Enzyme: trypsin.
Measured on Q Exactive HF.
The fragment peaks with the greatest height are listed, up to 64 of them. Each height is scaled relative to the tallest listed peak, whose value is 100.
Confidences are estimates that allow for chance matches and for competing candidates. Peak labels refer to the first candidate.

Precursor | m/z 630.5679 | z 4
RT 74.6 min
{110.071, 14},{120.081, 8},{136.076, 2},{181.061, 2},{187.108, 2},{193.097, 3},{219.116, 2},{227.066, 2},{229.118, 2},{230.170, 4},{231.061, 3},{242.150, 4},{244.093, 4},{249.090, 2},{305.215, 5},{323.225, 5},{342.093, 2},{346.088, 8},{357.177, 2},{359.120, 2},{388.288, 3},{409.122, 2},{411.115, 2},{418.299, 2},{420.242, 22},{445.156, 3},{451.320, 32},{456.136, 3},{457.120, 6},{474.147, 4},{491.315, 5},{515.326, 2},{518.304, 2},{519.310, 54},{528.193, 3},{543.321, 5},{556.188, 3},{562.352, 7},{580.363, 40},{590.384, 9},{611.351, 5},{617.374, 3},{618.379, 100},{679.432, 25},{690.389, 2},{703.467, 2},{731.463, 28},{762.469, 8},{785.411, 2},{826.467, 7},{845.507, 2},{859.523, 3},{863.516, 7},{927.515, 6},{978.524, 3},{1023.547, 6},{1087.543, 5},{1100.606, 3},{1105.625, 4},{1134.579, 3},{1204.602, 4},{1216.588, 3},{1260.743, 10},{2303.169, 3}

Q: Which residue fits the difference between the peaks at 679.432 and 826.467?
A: Difference 147.035, in line with methionine (M) with oxidation (residue mass 147.035).

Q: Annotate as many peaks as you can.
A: [(451.320, "y1"), (580.363, "y2"), (679.432, "y3"), (826.467, "y4"), (927.515, "y5"), (1087.543, "y6"), (1216.588, "y7"), (420.242, "b1"), (519.310, "b2"), (618.379, "b3"), (731.463, "b4"), (859.523, "b5"), (1204.602, "b8"), (562.352, "y2-H2O"), (762.469, "y4-CH4SO"), (863.516, "y5-CH4SO"), (1023.547, "y6-CH4SO"), (491.315, "a2"), (590.384, "a3"), (703.467, "a4"), (229.118, "internal VE"), (231.061, "internal DD"), (242.150, "internal IQ"), (244.093, "internal QD"), (249.090, "internal TM[Oxidation]"), (346.088, "internal DDD"), (357.177, "internal IQD"), (359.120, "internal QDD"), (409.122, "internal C[Carbamidomethyl]TM[Oxidation]"), (445.156, "internal DDDV"), (474.147, "internal QDDD"), (305.215, "tag ion")]

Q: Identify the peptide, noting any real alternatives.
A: [TMTpro]-DVVIQDDDVEC[Carbamidomethyl]TM[Oxidation]VEK[TMTpro], probability 99%

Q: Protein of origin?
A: Protein kinase C alpha type (Prkca, P05696), residues 373 to 388 (not unique: other genes encoding it, 2).